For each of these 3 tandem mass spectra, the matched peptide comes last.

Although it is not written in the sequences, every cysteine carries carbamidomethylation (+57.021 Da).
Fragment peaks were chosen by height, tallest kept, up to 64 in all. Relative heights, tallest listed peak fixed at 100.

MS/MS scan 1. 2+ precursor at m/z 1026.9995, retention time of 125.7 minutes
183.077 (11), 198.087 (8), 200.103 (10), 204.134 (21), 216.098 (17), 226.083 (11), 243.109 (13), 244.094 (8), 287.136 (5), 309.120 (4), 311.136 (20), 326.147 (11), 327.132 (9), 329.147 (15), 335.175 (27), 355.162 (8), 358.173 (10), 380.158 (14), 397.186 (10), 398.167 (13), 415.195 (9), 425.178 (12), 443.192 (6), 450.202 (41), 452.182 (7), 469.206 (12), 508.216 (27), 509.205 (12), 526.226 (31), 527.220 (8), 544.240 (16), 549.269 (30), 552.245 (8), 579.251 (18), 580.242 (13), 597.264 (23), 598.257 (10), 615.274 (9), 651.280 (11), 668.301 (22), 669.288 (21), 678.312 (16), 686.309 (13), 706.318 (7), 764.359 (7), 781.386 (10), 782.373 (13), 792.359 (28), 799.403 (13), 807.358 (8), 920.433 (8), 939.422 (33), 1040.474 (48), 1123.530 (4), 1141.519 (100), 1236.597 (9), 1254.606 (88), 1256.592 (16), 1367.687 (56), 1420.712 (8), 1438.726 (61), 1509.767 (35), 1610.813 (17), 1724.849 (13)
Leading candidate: EAQNTAALLTTFNEVDMGK, 99%
Calculated monoisotopic mass: 2051.9834 Da
Backbone bonds with an ion: 15 of 18
Neutral mass: 2051.984 Da
Stretches of unproven order: E1-Q3, G18-K19
Fragment ions:
183.077,b2-H2O+
198.087,internal NT-H2O
200.103,internal AQ
204.134,y2+
216.098,internal NT
226.083,internal NE-H2O
243.109,internal QN
244.094,internal NE
287.136,internal NTA
311.136,b3-H2O+
329.147,b3+
335.175,y3+
358.173,internal NTAA
415.195,a4+
425.178,b4-H2O+
443.192,b4+
450.202,y4+
526.226,b5-H2O+
544.240,b5+
549.269,y5+
597.264,b6-H2O+
615.274,b6+
668.301,b7-H2O+
669.288,b7-NH3+
678.312,y6+
686.309,b7+
781.386,b8-H2O+
782.373,b8-NH3+
792.359,y7+
799.403,b8+
939.422,y8+
1040.474,y9+
1141.519,y10+
1236.597,y11-H2O+
1254.606,y11+
1367.687,y12+
1420.712,y13-H2O+
1438.726,y13+
1509.767,y14+
1610.813,y15+
1724.849,y16+

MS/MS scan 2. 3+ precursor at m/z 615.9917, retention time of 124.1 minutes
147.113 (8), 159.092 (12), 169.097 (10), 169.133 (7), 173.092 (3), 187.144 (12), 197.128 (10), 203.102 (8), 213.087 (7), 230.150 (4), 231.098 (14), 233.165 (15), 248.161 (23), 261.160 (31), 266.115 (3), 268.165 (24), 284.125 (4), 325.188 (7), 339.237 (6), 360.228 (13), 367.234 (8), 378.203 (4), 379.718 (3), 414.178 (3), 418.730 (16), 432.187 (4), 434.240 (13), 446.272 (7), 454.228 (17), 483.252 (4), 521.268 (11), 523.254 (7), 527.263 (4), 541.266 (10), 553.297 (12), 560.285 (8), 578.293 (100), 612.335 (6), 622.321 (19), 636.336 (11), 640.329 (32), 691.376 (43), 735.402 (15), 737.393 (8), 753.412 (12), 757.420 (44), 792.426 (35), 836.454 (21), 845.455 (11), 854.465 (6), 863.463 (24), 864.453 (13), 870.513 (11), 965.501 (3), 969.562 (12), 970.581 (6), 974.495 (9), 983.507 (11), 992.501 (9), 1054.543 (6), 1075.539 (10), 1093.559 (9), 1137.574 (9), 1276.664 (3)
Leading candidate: VPAVGESITEATIGSWTK, 98%
Calculated monoisotopic mass: 1844.9520 Da
Backbone bonds with an ion: 15 of 17
Neutral mass: 1844.953 Da
Stretches of unproven order: V1-P2, G5-E6
Fragment ions:
147.113,y1+
159.092,W immonium
169.097,internal PA
169.133,a2+
173.092,internal AT
197.128,b2+
203.102,internal TE-CO
213.087,internal TE-H2O
230.150,y2-H2O+
231.098,internal TE
248.161,y2+
268.165,b3+
325.188,internal PAVG
339.237,a4+
367.234,b4+
432.187,internal GSWT
434.240,y3+
454.228,internal PAVGE
521.268,y4+
553.297,b6+
560.285,y5-H2O+
578.293,y5+
612.335,a7+
622.321,b7-H2O+
640.329,b7+
691.376,y6+
735.402,b8-H2O+
753.412,b8+
792.426,y7+
836.454,b9-H2O+
845.455,y8-H2O+
854.465,b9+
863.463,y8+
965.501,b10-H2O+
974.495,y9-H2O+
983.507,b10+
992.501,y9+
1054.543,b11+
1075.539,y10-H2O+
1093.559,y10+
1137.574,b12-H2O+

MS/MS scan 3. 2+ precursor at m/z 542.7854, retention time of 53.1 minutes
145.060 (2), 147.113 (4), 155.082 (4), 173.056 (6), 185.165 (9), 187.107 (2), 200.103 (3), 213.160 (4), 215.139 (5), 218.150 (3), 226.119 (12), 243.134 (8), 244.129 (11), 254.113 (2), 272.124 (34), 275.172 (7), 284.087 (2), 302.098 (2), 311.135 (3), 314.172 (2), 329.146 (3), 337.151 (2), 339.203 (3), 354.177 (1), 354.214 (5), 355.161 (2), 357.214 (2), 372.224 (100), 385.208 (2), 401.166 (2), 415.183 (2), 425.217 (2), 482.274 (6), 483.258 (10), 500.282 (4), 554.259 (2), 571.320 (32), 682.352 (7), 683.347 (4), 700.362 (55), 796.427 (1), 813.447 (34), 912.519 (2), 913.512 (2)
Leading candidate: GDVLEAQPGAK, 90%
Calculated monoisotopic mass: 1083.5560 Da
Backbone bonds with an ion: 9 of 10
Neutral mass: 1083.556 Da
Stretches of unproven order: G1-D2
Fragment ions:
145.060,a2+
147.113,y1+
155.082,internal PG
173.056,b2+
185.165,internal VL-CO
200.103,internal AQ
213.160,internal VL
215.139,internal LE-CO
218.150,y2+
226.119,internal QP
243.134,internal LE
244.129,a3+
254.113,b3-H2O+
272.124,b3+
275.172,y3+
311.135,internal EAQ-H2O
314.172,internal LEA
329.146,internal EAQ
354.177,internal AQPG
354.214,y4-H2O+
357.214,a4+
372.224,y4+
385.208,b4+
483.258,y5-NH3+
500.282,y5+
571.320,y6+
682.352,y7-H2O+
700.362,y7+
796.427,y8-NH3+
813.447,y8+
912.519,y9+

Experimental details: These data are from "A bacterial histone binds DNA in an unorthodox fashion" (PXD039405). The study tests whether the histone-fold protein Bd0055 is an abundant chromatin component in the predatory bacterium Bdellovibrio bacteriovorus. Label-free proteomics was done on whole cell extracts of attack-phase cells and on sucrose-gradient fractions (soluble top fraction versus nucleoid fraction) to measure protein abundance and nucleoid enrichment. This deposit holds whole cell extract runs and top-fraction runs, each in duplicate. Proteolysis was carried out with trypsin. Ion dissociation was performed by HCD.